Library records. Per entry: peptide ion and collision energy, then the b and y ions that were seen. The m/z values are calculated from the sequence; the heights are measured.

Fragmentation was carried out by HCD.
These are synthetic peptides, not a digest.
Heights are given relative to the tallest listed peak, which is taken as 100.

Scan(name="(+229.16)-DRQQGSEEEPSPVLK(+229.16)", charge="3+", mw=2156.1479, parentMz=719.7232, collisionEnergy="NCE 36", peaks={
    251.15: (1, "b2++"),
    315.18: (2, "b3++"),
    343.24: (41, "y4++"),
    345.20: (7, "b1"),
    376.28: (40, "y1"),
    379.21: (3, "b4++"),
    386.76: (4, "y5++"),
    407.72: (1, "b5++"),
    435.29: (8, "y6++"),
    451.24: (4, "b6++"),
    489.36: (71, "y2"),
    501.30: (3, "b2"),
    515.76: (21, "b7++"),
    580.28: (46, "b8++"),
    588.43: (20, "y3"),
    644.80: (100, "b9++"),
    685.48: (77, "y4"),
    693.33: (33, "b10++"),
    736.84: (36, "b11++"),
    772.51: (25, "y5"),
    785.37: (5, "b12++"),
    814.44: (1, "b5"),
    834.90: (9, "b13++"),
    869.57: (45, "y6"),
    891.45: (3, "b14++"),
    901.47: (1, "b6"),
    906.99: (5, "y14++"),
    998.61: (4, "y7"),
    1030.51: (6, "b7"),
    1127.65: (2, "y8"),
    1159.55: (11, "b8"),
    1288.60: (28, "b9"),
    1472.68: (6, "b11")
})

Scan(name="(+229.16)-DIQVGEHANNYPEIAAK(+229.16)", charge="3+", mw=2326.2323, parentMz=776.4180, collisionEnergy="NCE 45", peaks={
    345.20: (90, "b1"),
    376.28: (48, "y1"),
    447.31: (39, "y2"),
    458.28: (52, "b2"),
    504.77: (37, "b7++"),
    518.35: (38, "y3"),
    540.29: (6, "b8++"),
    586.34: (100, "b3"),
    597.31: (6, "b9++"),
    631.43: (13, "y4"),
    654.33: (2, "b10++"),
    685.41: (27, "b4"),
    742.43: (38, "b5"),
    760.48: (5, "y5"),
    857.53: (13, "y6"),
    871.47: (55, "b6"),
    1008.53: (2, "b7"),
    1020.59: (1, "y7")
})

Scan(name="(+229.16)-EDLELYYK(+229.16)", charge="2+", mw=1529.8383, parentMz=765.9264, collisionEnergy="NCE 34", peaks={
    359.21: (33, "b1"),
    376.28: (55, "y1"),
    474.24: (100, "b2"),
    539.34: (47, "y2"),
    587.32: (19, "b3"),
    702.40: (31, "y3"),
    716.37: (57, "b4"),
    815.49: (21, "y4"),
    829.45: (34, "b5"),
    944.53: (10, "y5"),
    992.51: (22, "b6"),
    1057.61: (15, "y6"),
    1155.58: (7, "b7"),
    1172.64: (7, "y7")
})

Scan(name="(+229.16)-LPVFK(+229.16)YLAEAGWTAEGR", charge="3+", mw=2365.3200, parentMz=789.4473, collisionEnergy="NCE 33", peaks={
    175.12: (7, "y1"),
    232.14: (28, "y2"),
    343.25: (87, "b1"),
    361.18: (1, "y3"),
    432.22: (4, "y4"),
    522.35: (12, "b5++"),
    533.27: (4, "y5"),
    539.38: (3, "b3"),
    603.89: (18, "b6++"),
    660.43: (28, "b7++"),
    686.44: (1, "b4"),
    695.95: (13, "b8++"),
    719.35: (5, "y6"),
    760.47: (24, "b9++"),
    776.37: (11, "y7"),
    795.99: (15, "b10++"),
    824.50: (14, "b11++"),
    840.95: (5, "y13++"),
    847.41: (14, "y8"),
    914.48: (7, "y14++"),
    917.54: (4, "b12++"),
    964.02: (2, "y15++"),
    968.06: (4, "b13++"),
    976.45: (8, "y9"),
    1003.58: (4, "b14++"),
    1012.54: (100, "y16++"),
    1047.49: (14, "y10"),
    1068.10: (11, "b15++"),
    1096.61: (4, "b16++"),
    1160.57: (4, "y11"),
    1323.63: (3, "y12")
})

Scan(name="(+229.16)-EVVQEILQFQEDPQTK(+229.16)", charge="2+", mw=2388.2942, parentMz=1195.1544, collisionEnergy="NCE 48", peaks={
    359.21: (100, "b1"),
    376.28: (18, "y1"),
    458.28: (66, "b2"),
    477.32: (17, "y2"),
    557.35: (38, "b3"),
    605.38: (4, "y3"),
    685.41: (33, "b4"),
    702.43: (27, "y4"),
    814.45: (33, "b5"),
    927.53: (7, "b6"),
    1040.62: (2, "b7")
})

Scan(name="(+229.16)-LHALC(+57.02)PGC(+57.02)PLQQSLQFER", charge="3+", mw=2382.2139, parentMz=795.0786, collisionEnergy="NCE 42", peaks={
    175.12: (37, "y1"),
    226.12: (3, "y3++"),
    240.66: (37, "b2++"),
    276.18: (33, "b3++"),
    304.16: (7, "y2"),
    332.72: (12, "b4++"),
    343.25: (46, "b1"),
    412.74: (22, "b5++"),
    451.23: (12, "y3"),
    480.31: (85, "b2"),
    489.77: (3, "b7++"),
    551.35: (100, "b3"),
    569.79: (2, "b8++"),
    579.29: (9, "y4"),
    664.43: (53, "b4"),
    692.37: (8, "y5"),
    779.40: (19, "y6"),
    824.47: (26, "b5"),
    907.46: (17, "y7"),
    978.54: (4, "b7"),
    1035.52: (13, "y8"),
    1148.61: (6, "y9"),
    1245.66: (22, "y10"),
    1559.76: (2, "y13")
})

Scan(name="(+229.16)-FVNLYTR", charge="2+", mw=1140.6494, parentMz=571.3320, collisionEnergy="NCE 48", peaks={
    175.12: (78, "y1"),
    276.17: (12, "y2"),
    377.24: (57, "b1"),
    439.23: (9, "y3"),
    476.31: (44, "b2"),
    552.31: (6, "y4"),
    590.35: (100, "b3"),
    666.36: (6, "y5"),
    703.43: (17, "b4"),
    765.43: (6, "y6")
})

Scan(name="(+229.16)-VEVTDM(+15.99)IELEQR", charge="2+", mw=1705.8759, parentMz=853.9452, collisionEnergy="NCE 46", peaks={
    175.12: (66, "y1"),
    303.18: (80, "y2"),
    329.24: (58, "b1"),
    432.22: (8, "y3"),
    458.28: (100, "b2"),
    545.30: (28, "y4"),
    557.35: (35, "b3"),
    658.40: (16, "b4"),
    674.35: (6, "y5"),
    773.42: (89, "b5"),
    787.43: (10, "y6"),
    920.46: (6, "b6")
})

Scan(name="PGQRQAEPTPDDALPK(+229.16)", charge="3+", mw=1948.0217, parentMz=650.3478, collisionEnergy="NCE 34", peaks={
    237.17: (12, "y2++"),
    376.28: (10, "y1"),
    384.19: (5, "b7++"),
    432.72: (6, "b8++"),
    439.24: (1, "b4"),
    473.33: (100, "y2"),
    483.24: (4, "b9++"),
    492.78: (2, "y7++"),
    567.30: (1, "b5"),
    586.41: (6, "y3"),
    589.28: (1, "b11++"),
    638.34: (5, "b6"),
    646.80: (8, "b12++"),
    657.45: (4, "y4"),
    682.32: (6, "b13++"),
    767.38: (16, "b7"),
    772.48: (2, "y5"),
    887.50: (2, "y6"),
    965.48: (7, "b9"),
    984.56: (3, "y7")
})